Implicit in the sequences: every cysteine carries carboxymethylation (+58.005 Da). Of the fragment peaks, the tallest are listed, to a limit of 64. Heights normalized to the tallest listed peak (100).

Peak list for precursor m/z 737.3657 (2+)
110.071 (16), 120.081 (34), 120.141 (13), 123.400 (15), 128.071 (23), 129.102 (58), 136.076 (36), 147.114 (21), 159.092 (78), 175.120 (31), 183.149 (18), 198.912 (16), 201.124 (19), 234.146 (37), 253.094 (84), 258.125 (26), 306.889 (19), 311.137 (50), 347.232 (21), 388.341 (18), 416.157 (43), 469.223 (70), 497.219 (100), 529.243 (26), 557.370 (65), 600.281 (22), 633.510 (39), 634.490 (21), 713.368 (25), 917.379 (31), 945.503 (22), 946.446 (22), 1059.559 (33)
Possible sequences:
#1 (+27.99)-SHYLADSDPLISK, fair, 65%
#2 S(+27.99)HYLADSDPLISK, speculative, 20%
Measured neutral mass: 1472.717 Da
Assigned peaks for the leading candidate:
- immonium H, 110.07
- y1-H2O, 129.10
- immonium Y, 136.08
- y1, 147.11
- y2, 234.15
- b2, 253.09
- y3, 347.23
- b3, 416.16
- b4, 529.24
- y5, 557.37
- b5, 600.28
- b8, 917.38
- y9, 945.50

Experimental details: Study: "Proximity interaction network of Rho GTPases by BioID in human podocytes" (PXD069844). The specimen is from Homo sapiens. Sample conditions: material: immortalized podocytes, streptavidin pulldown; treatment: BioID bait Cdc42; genotype: wild type. For digestion, trypsin was used. Analysis was carried out on Orbitrap Fusion.